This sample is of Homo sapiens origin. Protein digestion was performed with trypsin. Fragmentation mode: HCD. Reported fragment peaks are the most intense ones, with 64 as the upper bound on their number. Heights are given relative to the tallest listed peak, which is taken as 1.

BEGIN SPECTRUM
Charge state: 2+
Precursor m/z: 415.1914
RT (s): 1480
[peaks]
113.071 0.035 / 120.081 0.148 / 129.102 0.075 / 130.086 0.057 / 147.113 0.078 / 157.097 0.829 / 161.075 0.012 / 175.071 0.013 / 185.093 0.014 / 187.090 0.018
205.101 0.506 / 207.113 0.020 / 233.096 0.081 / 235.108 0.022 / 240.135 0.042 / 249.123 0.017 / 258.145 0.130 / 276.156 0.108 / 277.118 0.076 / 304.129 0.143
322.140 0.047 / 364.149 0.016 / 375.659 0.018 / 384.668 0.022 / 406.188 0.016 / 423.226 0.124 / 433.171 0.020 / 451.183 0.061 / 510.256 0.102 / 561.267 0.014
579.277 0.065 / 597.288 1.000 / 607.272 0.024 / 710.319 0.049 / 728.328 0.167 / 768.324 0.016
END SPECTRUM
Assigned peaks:
| m/z | ion |
|---|---|
| 147.113 | y(1)+ |
| 276.156 | y(2)+ |
| 423.226 | y(3)+ |
| 510.256 | y(4)+ |
| 597.288 | y(5)+ |
| 728.328 | y(6)+ |
| 233.096 | b(2)+ |
| 129.102 | y(1)-H2O+ |
| 130.086 | y(1)-NH3+ |
| 258.145 | y(2)-H2O+ |
| 579.277 | y(5)-H2O+ |
| 710.319 | y(6)-H2O+ |
| 205.101 | a(2)+ |
| 406.188 | precursor-H2O++ |
| 175.071 | int. SS |
| 207.113 | int. SF-CO |
| 235.108 | int. SF |
| 249.123 | int. FE-CO |
| 277.118 | int. FE |
| 304.129 | int. SSF-H2O |
| 322.140 | int. SSF |
| 364.149 | int. SFE |
| 451.183 | int. SSFE |
| 120.081 | Imm-F |
Candidates:
* TMSSFEK (99%)
Mods: none
Molecular formula: C35H56N8O13S
Monoisotopic mass: 828.3688 Da
Matched intensity: 75%
Bond coverage: 6 of 6
Source protein: Protein Wnt-16 (WNT16, Q9UBV4)
Species: Homo sapiens
Observed mass: 828.368 Da
Residues whose order the peaks leave open: none